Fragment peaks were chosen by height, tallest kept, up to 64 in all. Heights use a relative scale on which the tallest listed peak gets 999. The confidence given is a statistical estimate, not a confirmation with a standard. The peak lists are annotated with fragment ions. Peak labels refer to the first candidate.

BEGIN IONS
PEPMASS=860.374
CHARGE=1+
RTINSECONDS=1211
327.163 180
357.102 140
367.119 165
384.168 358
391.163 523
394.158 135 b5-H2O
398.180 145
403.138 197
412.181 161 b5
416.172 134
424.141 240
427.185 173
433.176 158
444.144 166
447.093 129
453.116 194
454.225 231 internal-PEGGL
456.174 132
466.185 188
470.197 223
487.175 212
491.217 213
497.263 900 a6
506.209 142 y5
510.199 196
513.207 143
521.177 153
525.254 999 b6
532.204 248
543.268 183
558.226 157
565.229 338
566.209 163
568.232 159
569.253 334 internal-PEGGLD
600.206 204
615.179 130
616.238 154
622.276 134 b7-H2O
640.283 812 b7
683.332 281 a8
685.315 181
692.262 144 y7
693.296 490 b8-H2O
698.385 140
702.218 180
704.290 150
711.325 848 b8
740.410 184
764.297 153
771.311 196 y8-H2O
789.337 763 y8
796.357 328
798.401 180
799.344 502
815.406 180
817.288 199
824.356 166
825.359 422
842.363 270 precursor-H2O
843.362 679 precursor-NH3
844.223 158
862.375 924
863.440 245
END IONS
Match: APEGGLDAM - confident
Molecular formula: C35H57N9O14S; Species: Homo sapiens; Measured neutral mass: 859.367 Da; Residues the ladder does not order: E3-G4

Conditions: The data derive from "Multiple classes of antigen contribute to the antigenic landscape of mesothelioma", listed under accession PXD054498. The sample under study is from Homo sapiens. Experimental condition: material: pleural effusion cells; clinical group: epithelioid malignant pleural mesothelioma; extract: HLA class I peptides (W6/32 immunoprecipitation). The peptides went into the measurement without being digested by a protease. Acquisition was done on Bruker Daltonics timsTOF series.